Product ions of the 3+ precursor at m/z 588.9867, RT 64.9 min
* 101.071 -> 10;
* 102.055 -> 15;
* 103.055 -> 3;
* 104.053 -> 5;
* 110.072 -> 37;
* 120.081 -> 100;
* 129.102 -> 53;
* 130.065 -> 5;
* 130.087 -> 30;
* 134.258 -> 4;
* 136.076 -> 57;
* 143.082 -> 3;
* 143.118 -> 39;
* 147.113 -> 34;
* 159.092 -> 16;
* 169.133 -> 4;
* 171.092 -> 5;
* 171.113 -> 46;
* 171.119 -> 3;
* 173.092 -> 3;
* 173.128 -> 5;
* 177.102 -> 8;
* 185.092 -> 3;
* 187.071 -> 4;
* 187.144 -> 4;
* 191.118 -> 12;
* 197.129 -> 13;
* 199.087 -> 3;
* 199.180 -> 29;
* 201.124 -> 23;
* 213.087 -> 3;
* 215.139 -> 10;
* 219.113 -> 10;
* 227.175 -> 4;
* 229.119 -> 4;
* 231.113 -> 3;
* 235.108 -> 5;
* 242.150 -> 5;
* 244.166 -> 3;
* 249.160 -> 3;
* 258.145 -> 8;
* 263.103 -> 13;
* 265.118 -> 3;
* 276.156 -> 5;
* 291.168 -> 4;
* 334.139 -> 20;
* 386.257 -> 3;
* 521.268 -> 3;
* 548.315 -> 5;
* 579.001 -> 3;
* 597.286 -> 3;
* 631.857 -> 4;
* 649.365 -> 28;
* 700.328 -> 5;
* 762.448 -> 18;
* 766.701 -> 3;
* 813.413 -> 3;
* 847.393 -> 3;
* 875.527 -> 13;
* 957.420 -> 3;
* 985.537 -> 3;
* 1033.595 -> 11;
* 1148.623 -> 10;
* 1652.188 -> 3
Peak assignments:
147.113: y1
291.168: y3
548.315: y5
649.365: y6
762.448: y7
875.527: y8
1033.595: y10
1148.623: y11
171.113: b2
242.150: b3
129.102: y1-H2O
130.087: y1-NH3
143.118: a2
143.082: internal AA
187.144: internal TL-CO
191.118: internal AF-CO
197.129: internal TL-H2O
199.180: internal LI-CO
201.124: internal DL-CO
215.139: internal TL
219.113: internal AF
227.175: internal LI
229.119: internal DL
235.108: internal FD-CO
263.103: internal FD
334.139: internal AFD
120.081: imm(F)
Hits:
1) VAAFDLDGTLITTRSGK - 0.99
PTMs: none
Molecular formula: C77H129N21O26
Cleavages seen: 10 of 16
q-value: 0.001
Organism: Mus musculus
Measured neutral mass: 1763.938 Da
Order taken from the database: V1-A2, F4-L6, G8-T9, T13-R14, S15-G16

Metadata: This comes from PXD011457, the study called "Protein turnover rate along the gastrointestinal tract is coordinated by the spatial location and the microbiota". The sample analysed here came from Mus musculus. Experimental condition: fraction: SAX fraction pH 3. Enzymatic digestion was performed using trypsin. Spectra were acquired by HCD fragmentation.